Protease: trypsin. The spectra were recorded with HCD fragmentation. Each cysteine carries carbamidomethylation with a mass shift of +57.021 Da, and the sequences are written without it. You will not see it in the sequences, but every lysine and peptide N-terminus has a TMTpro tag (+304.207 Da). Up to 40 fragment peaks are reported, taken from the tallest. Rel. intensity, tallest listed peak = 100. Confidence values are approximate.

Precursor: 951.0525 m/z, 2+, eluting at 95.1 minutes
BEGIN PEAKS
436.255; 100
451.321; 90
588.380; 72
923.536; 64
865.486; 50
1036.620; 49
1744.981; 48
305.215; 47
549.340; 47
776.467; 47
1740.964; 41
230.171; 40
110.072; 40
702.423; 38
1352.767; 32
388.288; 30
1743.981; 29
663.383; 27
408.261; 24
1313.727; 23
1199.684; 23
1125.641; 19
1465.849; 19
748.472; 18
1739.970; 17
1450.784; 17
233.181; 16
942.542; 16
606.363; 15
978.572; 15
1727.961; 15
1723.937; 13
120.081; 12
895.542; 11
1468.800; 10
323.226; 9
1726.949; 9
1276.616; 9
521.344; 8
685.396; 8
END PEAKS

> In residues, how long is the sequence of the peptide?
It has 11 residues.

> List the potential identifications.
{"MIGGLFIYNHK": 0.99}

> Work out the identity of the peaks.
451.321: y1
588.380: y2
702.423: y3
865.486: y4
978.572: y5
1125.641: y6
1352.767: y9
1465.849: y10
436.255: b1
549.340: b2
606.363: b3
663.383: b4
776.467: b5
923.536: b6
1036.620: b7
1199.684: b8
1313.727: b9
1450.784: b10
685.396: y3-NH3
408.261: a1
521.344: a2
748.472: a5
895.542: a6
942.542: p-NH3²⁺
110.072: immonium H
120.081: immonium F
305.215: whole tag

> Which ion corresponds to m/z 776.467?
At m/z 776.467: b5, corresponding to the first 5 residues (MIGGL), charge 1+.

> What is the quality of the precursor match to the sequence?
The expected m/z is 951.0518, making the error +0.8 ppm.

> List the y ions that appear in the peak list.
y1, y2, y3, y4, y5, y6, y9 and y10.

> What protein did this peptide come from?
AP-2 complex subunit mu (AP2M1, Q96CW1, Homo sapiens), residues 1 to 11.